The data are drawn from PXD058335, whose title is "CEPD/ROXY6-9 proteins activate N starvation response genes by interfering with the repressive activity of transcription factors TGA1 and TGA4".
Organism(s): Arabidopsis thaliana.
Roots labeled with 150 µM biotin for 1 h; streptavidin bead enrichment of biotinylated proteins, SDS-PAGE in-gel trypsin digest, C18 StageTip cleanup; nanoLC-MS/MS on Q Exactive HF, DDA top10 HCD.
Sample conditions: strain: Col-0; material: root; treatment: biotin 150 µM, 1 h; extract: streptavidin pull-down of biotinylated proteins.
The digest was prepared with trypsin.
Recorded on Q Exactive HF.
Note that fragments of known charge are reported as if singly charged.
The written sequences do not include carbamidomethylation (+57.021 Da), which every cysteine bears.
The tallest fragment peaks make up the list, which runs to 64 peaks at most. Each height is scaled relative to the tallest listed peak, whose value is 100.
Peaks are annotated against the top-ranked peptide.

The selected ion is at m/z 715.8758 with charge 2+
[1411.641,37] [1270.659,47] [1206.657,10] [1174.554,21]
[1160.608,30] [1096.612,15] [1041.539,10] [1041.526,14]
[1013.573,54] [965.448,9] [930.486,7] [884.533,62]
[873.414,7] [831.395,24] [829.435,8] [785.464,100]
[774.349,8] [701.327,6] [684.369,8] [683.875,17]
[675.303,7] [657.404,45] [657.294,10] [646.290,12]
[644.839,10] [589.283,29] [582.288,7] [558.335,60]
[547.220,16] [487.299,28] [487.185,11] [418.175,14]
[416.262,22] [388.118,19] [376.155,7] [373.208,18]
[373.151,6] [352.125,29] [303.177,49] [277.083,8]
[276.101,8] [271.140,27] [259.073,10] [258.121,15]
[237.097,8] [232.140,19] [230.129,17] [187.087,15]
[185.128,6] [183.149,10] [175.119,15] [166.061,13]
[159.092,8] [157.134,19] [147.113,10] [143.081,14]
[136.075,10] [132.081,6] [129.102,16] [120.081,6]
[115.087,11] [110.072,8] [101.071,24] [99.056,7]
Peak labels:
175.119  y1
232.140  y2
303.177  y3
416.262  y4
487.299  y5
558.335  y6
657.404  y7
785.464  y8
884.533  y9
1013.573  y10
1160.608  y11
644.839  y12(2+)
143.081  b2
271.140  b3
418.175  b4
547.220  b5
646.290  b6
774.349  b7
873.414  b8
1096.612  y11-64
1270.659  y12-18
582.288  b6-64
115.087  a2
683.875  precursor-64(2+)
157.134  int. AI-28
185.128  int. AI
259.073  int. M(+15.99)E-18
276.101  int. QM(+15.99)
277.083  int. M(+15.99)E
376.155  int. M(+15.99)EV
101.071  Q immonium
Best match: AAQM(+15.99)EVQVAAIAGR
How sure: secure, 99%
Modified residues: oxidation on M4
Chemical formula: C59H103N19O20S
Precursor mass error: +1.6 ppm
Cleavages seen: 12 of 13
Protein's organism: Arabidopsis thaliana
Observed mass: 1429.737 Da